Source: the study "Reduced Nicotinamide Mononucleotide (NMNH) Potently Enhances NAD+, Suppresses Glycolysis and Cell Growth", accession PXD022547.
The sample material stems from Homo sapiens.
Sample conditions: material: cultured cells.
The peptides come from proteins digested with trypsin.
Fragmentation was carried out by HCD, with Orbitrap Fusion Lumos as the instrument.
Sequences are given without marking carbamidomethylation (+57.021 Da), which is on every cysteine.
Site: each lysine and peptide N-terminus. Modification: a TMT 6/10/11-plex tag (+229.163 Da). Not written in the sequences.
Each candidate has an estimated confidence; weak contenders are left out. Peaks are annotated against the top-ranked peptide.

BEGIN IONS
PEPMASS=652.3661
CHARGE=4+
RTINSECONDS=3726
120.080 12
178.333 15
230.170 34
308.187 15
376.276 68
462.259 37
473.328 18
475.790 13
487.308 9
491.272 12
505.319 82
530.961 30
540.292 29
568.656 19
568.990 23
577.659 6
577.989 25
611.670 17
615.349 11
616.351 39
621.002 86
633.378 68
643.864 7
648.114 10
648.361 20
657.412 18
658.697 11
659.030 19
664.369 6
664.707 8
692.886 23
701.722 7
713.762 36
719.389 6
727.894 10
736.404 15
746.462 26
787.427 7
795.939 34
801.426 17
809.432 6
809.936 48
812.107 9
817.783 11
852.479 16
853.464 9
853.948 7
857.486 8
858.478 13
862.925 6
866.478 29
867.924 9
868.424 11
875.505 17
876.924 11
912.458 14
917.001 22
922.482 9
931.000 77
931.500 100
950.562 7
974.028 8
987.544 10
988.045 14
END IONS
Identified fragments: 376.276 y1 +K | 505.319 y2 +E | 633.378 y3 +Q | 746.462 y4 +L | 875.505 y5 +E | 475.790 b4 2+ | 692.886 b7 2+ +RYD | 462.259 b7 3+ | 736.404 b8 2+ +S | 491.272 b8 3+ | 809.936 b9 2+ +F | 540.292 b9 3+ | 866.478 b10 2+ +I | 577.989 b10 3+ | 931.000 b11 2+ +E | 621.002 b11 3+ | 987.544 b12 2+ +L | 658.697 b12 3+ | 487.308 y2-H2O | 616.351 y3-NH3 | 308.187 y3-H2O 2+ | 857.486 y5-H2O | 858.478 y5-NH3 | 727.894 b8-NH3 2+ | 801.426 b9-NH3 2+ | 922.482 b11-NH3 2+ | 648.114 parent-NH3 4+ | 120.080 Imm-F | 230.170 intact tag | 648.361 parent-NH3 4+ M+1 | 659.030 b12 3+ M+1 | 931.500 b11 2+ M+1 | 988.045 b12 2+ M+1
Peptide candidates:
1. FTKDRYDSFIELQEK - firm
Mods: only the fixed ones
Calculated mass: 2605.4360 Da
Matched intensity: 71%
Cleavages seen: 9 of 14
From protein: Phenylalanine--tRNA ligase beta subunit (FARSB, Q9NSD9)
Location: 131-145
Observed mass: 2605.435 Da